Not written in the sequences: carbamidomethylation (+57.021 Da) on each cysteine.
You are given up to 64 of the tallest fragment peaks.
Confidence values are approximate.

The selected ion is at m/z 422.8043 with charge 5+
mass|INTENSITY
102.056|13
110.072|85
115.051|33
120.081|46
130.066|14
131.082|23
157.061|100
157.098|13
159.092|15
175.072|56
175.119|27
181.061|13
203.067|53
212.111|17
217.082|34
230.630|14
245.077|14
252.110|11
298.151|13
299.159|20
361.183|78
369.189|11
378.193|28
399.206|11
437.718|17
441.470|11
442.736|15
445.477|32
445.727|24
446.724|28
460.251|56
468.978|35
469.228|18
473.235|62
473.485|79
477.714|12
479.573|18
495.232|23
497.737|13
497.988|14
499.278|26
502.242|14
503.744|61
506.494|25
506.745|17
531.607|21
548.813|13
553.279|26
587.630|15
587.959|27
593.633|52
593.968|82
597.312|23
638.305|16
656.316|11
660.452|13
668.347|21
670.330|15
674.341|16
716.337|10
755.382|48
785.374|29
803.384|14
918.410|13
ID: SDEWRPSFVNHSAHVGER (99%)
Chemical formula: C91H132N30O29; Calculated monoisotopic mass: 2108.9776 Da; Share of listed intensity explained: 57%; Protein: Zinc finger protein 749 (ZNF749, O43361); Residues: 133-150; Neutral mass: 2108.985 Da
Assignments: immonium H (110.072), y15+++ iso1 (593.968), y3 (361.183), y9++ (503.744), y4 (460.251), a2 (175.072), b2 (203.067), y15+++ (593.633), y7 (755.382), immonium F (120.081), int(DE-CO) (217.082), y8++ (446.724), y7++ (378.193), y1 (175.119), y10++ (553.279), y5 (597.312), y9-NH3++ (495.232), y14+++ (531.607), y6 (668.347), y5++ (299.159), y13+++ (479.573), y8-H2O++ (437.718), y12++ (670.330), immonium W (159.092), int(DE) (245.077), y4++ (230.630), immonium E (102.056), int(VG) (157.098), y8+++ (298.151), int(NH) (252.110), y10+++ (369.189)

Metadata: The sample was sourced from Homo sapiens. The sample: strain: U2OS; material: cells; method: Q Exactive HF; fraction: F4. Enzyme: trypsin. Fragmentation method: HCD.